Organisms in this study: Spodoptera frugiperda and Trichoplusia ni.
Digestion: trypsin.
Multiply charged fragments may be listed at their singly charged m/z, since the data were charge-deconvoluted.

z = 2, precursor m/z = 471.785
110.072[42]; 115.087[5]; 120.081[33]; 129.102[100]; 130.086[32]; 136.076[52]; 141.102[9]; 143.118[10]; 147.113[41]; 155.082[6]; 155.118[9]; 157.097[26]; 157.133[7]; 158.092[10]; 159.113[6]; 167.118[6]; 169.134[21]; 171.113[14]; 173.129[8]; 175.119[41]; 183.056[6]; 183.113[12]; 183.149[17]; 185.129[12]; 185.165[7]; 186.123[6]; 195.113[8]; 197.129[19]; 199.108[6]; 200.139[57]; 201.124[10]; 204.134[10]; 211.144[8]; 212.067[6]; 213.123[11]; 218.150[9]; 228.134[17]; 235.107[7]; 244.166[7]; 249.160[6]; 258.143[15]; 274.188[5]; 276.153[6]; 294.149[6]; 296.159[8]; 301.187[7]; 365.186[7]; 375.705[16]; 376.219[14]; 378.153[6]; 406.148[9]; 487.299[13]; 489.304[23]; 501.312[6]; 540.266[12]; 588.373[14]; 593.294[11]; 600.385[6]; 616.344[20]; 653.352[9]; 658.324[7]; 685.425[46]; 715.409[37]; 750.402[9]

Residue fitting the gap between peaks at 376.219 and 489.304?
The observed gap, 113.085, agrees with the residue mass of leucine or isoleucine (L/I), 113.084.

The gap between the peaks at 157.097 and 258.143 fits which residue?
Gap 101.046: threonine (T), residue mass 101.048.

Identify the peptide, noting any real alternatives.
GVTPVLSAAK - 0.99

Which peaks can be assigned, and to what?
129.10 -> a2, 130.09 -> y1-NH3, 147.11 -> y1, 157.10 -> b2, 200.14 -> y2-H2O, 201.12 -> y2-NH3, 218.15 -> y2, 258.14 -> b3, 376.22 -> y4, 489.30 -> y5, 588.37 -> y6, 685.43 -> y7

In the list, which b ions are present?
b2 and b3.

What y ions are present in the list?
y1, y2, y4, y5, y6 and y7.

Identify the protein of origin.
SFRICE_000469 (SFRICE_000469, A0A2H1V5D0, Spodoptera frugiperda), residues 190 to 199.

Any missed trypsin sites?
None.